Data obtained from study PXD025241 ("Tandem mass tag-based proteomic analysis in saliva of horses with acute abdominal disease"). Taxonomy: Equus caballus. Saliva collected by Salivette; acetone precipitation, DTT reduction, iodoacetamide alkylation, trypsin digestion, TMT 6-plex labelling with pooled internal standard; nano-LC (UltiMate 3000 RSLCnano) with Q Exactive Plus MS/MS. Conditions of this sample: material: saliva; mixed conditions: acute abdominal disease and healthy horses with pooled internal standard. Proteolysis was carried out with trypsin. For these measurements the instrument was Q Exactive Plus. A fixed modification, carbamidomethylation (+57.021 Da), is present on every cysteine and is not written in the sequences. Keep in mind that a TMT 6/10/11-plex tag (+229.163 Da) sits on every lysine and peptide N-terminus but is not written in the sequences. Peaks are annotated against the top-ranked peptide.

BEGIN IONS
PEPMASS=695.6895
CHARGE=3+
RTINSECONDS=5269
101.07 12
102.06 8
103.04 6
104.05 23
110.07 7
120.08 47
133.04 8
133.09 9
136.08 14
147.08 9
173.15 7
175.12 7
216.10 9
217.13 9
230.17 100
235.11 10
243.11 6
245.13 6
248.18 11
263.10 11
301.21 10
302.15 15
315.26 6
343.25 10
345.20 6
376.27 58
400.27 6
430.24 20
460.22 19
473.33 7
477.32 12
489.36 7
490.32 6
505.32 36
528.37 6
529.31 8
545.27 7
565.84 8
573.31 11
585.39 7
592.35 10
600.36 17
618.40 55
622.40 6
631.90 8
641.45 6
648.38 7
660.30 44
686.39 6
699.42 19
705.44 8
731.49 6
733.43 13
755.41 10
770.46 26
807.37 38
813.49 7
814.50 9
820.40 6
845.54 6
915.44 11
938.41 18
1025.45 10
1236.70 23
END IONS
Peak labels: 101.07 (imm(Q)); 102.06 (imm(E)); 104.05 (imm(M)); 120.08 (imm(F)); 230.17 (cleaved tag); 301.21 (b1); 376.27 (y1); 505.32 (y2); 545.27 (b3); 618.40 (y3); 660.30 (b4); 731.49 (y4); 807.37 (b5); 938.41 (b6); 1025.45 (b7)
What it could be:
1. AEDDFMSSQNILEK - 99%
PTMs: only the fixed ones; Molecular formula: C84[13C]8H147N19[15N]2O31S; Calculated monoisotopic mass: 2084.0502 Da; Intensity explained: 50%; Bond coverage: 10 of 13; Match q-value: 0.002; From protein: VWFD domain-containing protein (F6WJD5)